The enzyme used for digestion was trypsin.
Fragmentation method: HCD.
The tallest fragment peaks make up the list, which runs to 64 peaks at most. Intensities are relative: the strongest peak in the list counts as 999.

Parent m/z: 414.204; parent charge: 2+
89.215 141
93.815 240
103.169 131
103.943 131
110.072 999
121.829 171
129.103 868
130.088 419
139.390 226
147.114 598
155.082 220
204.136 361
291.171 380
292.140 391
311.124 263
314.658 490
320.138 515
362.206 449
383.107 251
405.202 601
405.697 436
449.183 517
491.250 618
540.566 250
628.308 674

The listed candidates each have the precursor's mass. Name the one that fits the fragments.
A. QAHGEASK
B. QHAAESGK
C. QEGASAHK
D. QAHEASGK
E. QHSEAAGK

Which one? D, QAHEASGK.

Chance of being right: 99%
What each peak is:
110.072 H immonium
129.103 y1-18
130.088 y1-17
147.114 y1
204.136 y2
291.171 y3
314.658 y6(2+)
320.138 b3-17
362.206 y4
405.202 precursor-18(2+)
405.697 precursor-17(2+)
449.183 b4-17
491.250 y5
628.308 y6